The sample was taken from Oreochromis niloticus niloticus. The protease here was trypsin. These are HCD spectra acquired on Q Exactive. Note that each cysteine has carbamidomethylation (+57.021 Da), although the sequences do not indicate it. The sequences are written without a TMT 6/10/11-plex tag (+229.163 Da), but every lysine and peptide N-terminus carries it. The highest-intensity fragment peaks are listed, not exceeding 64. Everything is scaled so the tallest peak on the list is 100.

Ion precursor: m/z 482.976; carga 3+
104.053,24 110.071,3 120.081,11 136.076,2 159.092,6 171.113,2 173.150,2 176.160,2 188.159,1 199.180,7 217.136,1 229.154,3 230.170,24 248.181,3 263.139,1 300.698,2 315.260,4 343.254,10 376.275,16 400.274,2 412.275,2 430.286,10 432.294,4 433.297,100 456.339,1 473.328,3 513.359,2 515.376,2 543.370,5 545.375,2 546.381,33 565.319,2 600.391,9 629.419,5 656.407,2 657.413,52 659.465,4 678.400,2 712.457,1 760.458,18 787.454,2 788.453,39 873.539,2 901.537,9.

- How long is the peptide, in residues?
  10 residues in total.

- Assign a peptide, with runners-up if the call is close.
  1. LSLGGMLIGK [almost certain, 99%]

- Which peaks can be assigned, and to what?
  104.053	imm. M
171.113	int(LG)
230.170	cleaved tag
315.260	a1
343.254	b1
376.275	y1
412.275	b2-H2O
430.286	b2
433.297	y2
515.376	a3
543.370	b3
546.381	y3
600.391	b4
629.419	a5
657.413	b5
659.465	y4
760.458	a6
788.453	b6
873.539	a7
901.537	b7

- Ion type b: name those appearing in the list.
  b1, b2, b3, b4, b5, b6 and b7.

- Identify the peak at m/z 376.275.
  m/z 376.275 is identified as y1, representing the last residue (K), charge 1+.